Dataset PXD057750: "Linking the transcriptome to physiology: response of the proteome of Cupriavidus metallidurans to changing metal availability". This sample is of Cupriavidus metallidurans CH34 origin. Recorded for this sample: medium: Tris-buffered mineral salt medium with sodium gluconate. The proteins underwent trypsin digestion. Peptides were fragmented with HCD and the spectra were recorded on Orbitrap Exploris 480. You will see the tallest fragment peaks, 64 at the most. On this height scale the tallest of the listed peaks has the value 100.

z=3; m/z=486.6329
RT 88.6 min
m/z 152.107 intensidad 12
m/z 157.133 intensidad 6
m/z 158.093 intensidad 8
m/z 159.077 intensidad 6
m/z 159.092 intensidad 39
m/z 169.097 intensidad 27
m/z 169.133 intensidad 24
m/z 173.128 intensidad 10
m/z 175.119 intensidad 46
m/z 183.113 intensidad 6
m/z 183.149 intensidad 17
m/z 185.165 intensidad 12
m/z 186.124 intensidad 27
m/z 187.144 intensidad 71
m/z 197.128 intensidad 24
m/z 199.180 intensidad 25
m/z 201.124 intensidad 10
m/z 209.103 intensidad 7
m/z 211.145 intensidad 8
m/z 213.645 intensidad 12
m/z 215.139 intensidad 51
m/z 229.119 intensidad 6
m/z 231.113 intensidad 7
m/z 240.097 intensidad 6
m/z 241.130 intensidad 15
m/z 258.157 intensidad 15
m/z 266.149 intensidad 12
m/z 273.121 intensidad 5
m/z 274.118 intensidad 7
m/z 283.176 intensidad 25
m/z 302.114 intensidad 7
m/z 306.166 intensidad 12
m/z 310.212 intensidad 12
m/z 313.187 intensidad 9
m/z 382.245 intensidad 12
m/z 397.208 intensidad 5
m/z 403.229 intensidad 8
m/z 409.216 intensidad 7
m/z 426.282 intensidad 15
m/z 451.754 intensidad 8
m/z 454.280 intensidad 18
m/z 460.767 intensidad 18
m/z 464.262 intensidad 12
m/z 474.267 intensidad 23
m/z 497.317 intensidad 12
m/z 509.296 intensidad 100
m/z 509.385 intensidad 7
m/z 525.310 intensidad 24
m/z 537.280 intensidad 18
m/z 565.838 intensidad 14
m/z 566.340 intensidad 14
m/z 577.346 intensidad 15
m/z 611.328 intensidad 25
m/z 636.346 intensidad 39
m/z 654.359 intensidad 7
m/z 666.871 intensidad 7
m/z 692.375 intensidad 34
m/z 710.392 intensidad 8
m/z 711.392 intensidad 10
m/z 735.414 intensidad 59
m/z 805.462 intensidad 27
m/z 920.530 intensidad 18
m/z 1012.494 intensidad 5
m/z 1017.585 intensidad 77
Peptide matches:
#1 LTLLPK(+57.02)VVQAYR, fairly high
Modified residues: carbamidomethylation on K6
Theoretical neutral mass: 1456.8766 Da
Precursor mass error: +0.2 ppm
Intensity explained: 52%
Bond coverage: 9 of 11
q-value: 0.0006
Source protein: 5-methyltetrahydropteroyltriglutamate--homocysteine methyltransferase (metE, Q1LEK0)
Position in protein: 176-187
Taxon: Cupriavidus metallidurans
Neutral mass: 1456.877 Da
Order not shown by the fragments: L1-T2, A10-Y11
What each peak is:
m/z 158.09: y1-NH3
m/z 175.12: y1
m/z 183.15: int LP-CO
m/z 187.14: a2
m/z 197.13: b2-H2O
m/z 211.15: int LP
m/z 215.14: b2
m/z 283.18: int PK(+57.02)
m/z 310.21: b3-H2O
m/z 382.25: int PK(+57.02)V
m/z 409.22: y3
m/z 460.77: y7^2
m/z 509.30: y8^2
m/z 537.28: y4
m/z 565.84: y9^2
m/z 566.34: y9^2 iso1
m/z 636.35: y5
m/z 735.41: y6
m/z 920.53: y7
m/z 1017.59: y8